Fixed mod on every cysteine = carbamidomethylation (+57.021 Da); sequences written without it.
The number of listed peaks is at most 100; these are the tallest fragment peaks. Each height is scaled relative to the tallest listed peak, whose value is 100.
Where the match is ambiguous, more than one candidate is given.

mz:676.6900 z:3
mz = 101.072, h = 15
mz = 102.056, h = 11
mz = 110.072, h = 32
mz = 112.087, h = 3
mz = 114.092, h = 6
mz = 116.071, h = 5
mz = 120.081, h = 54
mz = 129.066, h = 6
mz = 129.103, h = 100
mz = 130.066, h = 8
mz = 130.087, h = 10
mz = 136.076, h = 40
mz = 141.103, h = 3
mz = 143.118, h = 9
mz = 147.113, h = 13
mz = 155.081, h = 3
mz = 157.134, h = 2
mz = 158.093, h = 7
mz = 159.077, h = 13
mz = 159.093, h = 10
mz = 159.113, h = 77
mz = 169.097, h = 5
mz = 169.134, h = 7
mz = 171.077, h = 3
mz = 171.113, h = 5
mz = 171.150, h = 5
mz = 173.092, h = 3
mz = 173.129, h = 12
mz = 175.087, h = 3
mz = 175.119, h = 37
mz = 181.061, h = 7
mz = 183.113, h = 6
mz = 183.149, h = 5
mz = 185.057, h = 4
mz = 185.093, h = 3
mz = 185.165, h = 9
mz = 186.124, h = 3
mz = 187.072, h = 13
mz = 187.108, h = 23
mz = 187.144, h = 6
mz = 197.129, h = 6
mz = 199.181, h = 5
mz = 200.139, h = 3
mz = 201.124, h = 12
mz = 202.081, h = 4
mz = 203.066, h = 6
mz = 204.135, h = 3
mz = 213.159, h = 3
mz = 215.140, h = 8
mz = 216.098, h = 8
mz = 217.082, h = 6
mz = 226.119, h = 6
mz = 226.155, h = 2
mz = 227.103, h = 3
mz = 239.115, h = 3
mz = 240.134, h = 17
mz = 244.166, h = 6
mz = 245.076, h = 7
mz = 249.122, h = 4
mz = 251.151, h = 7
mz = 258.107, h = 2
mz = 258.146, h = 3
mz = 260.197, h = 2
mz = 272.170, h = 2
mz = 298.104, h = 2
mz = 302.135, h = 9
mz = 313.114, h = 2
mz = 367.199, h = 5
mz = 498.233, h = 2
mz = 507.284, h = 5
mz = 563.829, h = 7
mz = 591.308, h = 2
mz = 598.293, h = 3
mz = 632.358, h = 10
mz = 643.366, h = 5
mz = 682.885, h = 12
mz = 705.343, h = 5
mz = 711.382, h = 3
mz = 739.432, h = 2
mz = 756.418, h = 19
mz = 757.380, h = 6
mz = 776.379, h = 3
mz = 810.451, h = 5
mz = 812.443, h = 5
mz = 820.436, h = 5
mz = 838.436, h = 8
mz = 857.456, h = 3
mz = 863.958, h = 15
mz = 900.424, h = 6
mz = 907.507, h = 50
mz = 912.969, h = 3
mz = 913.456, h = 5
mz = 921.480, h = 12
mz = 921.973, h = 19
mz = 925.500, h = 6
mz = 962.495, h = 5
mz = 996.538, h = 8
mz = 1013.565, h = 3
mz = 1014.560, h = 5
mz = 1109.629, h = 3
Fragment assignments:
- 175.119: y_1 +R
- 643.366: y_5
- 1013.565: y_8 +AWI
- 507.284: y_8(2+)
- 563.829: y_9(2+) +L
- 632.358: y_10(2+) +H
- 682.885: y_11(2+) +T
- 756.418: y_12(2+) +F
- 863.958: y_14(2+) +SQ
- 921.480: y_15(2+) +D
- 187.108: b_2 +SV
- 302.135: b_3 +D
- 158.093: y_1-NH3
- 925.500: y_7-NH3
- 996.538: y_8-NH3
- 1109.629: y_9-NH3
- 912.969: y_15-NH3(2+)
- 962.495: y_16-NH3(2+)
- 169.097: b_2-H2O
- 159.113: a_2
- 101.072: immonium Q
- 110.072: immonium H
- 112.087: immonium R-NH3
- 120.081: immonium F
- 159.093: immonium W
Sequence: SVDSQFTHLAWINTPRR
Certainty: high
Theoretical neutral mass: 2027.0337 Da; Mass error: +7.1 ppm; Protein's organism: Homo sapiens; Precursor neutral mass: 2027.048 Da; Stretches of unproven order: S1-V2, S4-Q5, A10-I12, N13-R16

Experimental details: Biological source: Homo sapiens. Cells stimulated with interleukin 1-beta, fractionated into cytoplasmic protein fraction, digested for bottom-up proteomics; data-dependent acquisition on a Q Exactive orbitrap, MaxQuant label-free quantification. The sample: material: primary fibroblasts; treatment: interleukin 1-beta; extract: cytoplasmic fraction; method: Q Exactive, data-dependent, label-free. Fragmented by HCD.